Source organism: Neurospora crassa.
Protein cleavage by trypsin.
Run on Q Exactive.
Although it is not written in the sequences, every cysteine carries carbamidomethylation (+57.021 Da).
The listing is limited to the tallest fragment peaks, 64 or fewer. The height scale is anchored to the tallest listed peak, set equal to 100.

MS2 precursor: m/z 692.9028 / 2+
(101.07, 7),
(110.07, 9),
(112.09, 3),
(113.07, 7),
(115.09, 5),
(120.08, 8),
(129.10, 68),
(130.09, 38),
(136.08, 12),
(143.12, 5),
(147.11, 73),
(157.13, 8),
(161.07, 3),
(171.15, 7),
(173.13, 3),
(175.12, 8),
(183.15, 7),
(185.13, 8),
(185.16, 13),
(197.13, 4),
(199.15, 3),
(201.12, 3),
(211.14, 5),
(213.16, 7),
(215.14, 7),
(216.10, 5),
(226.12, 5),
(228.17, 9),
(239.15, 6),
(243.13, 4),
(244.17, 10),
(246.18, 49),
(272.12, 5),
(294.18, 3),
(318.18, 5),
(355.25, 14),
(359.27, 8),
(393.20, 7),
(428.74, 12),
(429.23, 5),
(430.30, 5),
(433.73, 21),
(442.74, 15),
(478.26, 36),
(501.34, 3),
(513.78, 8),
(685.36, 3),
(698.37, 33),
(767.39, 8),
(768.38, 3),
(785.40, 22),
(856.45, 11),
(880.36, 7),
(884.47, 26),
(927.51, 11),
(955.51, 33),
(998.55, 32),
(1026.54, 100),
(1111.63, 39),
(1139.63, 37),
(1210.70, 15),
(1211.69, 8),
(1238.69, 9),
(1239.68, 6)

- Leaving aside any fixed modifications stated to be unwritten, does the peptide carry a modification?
  None to report.

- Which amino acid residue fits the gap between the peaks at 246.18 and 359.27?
  A difference of 113.09 is observed; it matches leucine or isoleucine (L/I), residue mass 113.08.

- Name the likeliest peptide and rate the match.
  VVRPMDSVAAIVK
Chance of being right: 99%

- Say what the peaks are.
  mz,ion
147.11,y1 +K
246.18,y2 +V
359.27,y3 +I
430.30,y4 +A
501.34,y5 +A
199.15,b2 +VV
355.25,b3 +R
698.37,b6 +PMD
785.40,b7 +S
393.20,b7++
884.47,b8 +V
442.74,b8++
955.51,b9 +A
478.26,b9++
1026.54,b10 +A
513.78,b10++
1139.63,b11 +I
1238.69,b12 +V
129.10,y1-H2O
130.09,y1-NH3
228.17,y2-H2O
767.39,b7-H2O
768.38,b7-NH3
433.73,b8-H2O++
171.15,a2
927.51,a9
998.55,a10
1111.63,a11
1210.70,a12
157.13,int. AI-CO
185.13,int. AI
185.16,int. IV-CO
213.16,int. IV
112.09,R-NH3 immonium

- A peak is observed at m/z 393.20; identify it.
  m/z 393.20: b7++, the first 7 residues (VVRPMDS), charge 2+.

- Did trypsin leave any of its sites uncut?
  None.

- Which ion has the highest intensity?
  The signal at m/z 1026.54 is annotated b10: the first 10 residues (VVRPMDSVAA), charge 1+.